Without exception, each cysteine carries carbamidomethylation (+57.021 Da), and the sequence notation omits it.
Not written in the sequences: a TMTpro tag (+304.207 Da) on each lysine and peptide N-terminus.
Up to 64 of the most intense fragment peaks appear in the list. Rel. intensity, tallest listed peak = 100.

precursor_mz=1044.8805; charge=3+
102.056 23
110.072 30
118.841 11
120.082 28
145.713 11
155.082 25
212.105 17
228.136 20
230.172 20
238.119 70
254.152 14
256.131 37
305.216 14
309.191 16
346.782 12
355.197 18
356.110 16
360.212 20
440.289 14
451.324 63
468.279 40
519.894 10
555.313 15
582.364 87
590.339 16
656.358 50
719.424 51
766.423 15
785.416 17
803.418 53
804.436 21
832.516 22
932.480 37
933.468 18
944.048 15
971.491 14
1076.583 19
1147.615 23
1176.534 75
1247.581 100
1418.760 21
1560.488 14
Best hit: YSTFEEDAPGTVIGTLAEDLHMK - 99%
Modifications: only the fixed ones | Explained intensity: 80% | Cleavages seen: 15 of 22 | Protein's organism: Mus musculus | Order not fixed by the main ion series: E6-D7, P9-V12, G14-L16, E18-D19
Interpreted peaks: imm E = 102.056 | imm H = 110.072 | imm F = 120.082 | int PG = 155.082 | int PGT-H2O = 238.119 | int PGT = 256.131 | whole tag = 305.216 | int PGTV = 355.197 | y3²⁺ = 360.212 | a1 = 440.289 | y1 = 451.324 | b1 = 468.279 | b2 = 555.313 | y2 = 582.364 | b3 = 656.358 | y3 = 719.424 | y11²⁺ = 766.423 | b4-H2O = 785.416 | b4 = 803.418 | y4 = 832.516 | b5 = 932.480 | y6 = 1076.583 | y7 = 1147.615 | b7 = 1176.534 | b8 = 1247.581 | y10 = 1418.760

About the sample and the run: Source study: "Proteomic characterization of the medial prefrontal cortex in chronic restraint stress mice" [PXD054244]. Source organism: Mus musculus. Enzyme: trypsin. Measurements were performed with Orbitrap Fusion Lumos as the instrument.